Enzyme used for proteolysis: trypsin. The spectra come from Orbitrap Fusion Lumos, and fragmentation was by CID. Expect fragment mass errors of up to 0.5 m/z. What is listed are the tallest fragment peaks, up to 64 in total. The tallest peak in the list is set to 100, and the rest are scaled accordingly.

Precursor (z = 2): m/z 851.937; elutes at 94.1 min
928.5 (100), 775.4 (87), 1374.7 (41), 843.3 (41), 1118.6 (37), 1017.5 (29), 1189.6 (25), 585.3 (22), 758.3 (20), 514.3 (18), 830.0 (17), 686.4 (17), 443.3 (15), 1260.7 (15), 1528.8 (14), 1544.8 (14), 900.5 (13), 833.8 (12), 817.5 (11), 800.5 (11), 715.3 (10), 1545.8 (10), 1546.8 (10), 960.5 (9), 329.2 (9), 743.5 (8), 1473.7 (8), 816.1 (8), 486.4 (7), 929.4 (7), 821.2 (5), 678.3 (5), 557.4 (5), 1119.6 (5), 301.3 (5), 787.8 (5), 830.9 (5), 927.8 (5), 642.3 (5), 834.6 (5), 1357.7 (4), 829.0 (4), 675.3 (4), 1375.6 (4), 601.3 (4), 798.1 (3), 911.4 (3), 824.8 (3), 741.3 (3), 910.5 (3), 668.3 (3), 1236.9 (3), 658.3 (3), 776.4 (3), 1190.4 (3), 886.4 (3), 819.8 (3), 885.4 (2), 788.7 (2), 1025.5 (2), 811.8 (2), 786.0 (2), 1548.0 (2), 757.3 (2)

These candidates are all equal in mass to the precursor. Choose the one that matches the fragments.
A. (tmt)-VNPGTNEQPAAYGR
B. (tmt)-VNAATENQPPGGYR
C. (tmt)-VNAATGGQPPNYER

Answer: C
b and y ions with a match: 5 for A, 12 for B and 19 for C.

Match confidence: very strong
Fragment ions: 301.3 = a1 | 329.2 = b1 | 443.3 = b2 | 486.4 = a3 | 514.3 = b3 | 557.4 = a4 | 585.3 = b4 | 658.3 = a5 | 668.3 = b5-H2O | 678.3 = y5 | 686.4 = b5 | 715.3 = a6 | 743.5 = b6 | 757.3 = y6-H2O | 758.3 = y6-NH3 | 775.4 = y6 | 776.4 = y6 M+1 | 800.5 = b7 | 843.3 = precursor-H2O++ | 885.4 = y7-H2O | 886.4 = y7-NH3 | 900.5 = a8 | 910.5 = b8-H2O | 911.4 = b8-NH3 | 928.5 = b8 | 929.4 = b8 M+1 | 960.5 = y8 | 1017.5 = y9 | 1025.5 = b9 | 1118.6 = y10 | 1119.6 = y10 M+1 | 1189.6 = y11 | 1190.4 = y11 M+1 | 1260.7 = y12 | 1357.7 = y13-NH3 | 1374.7 = y13 | 1375.6 = y13 M+1 | 1528.8 = b13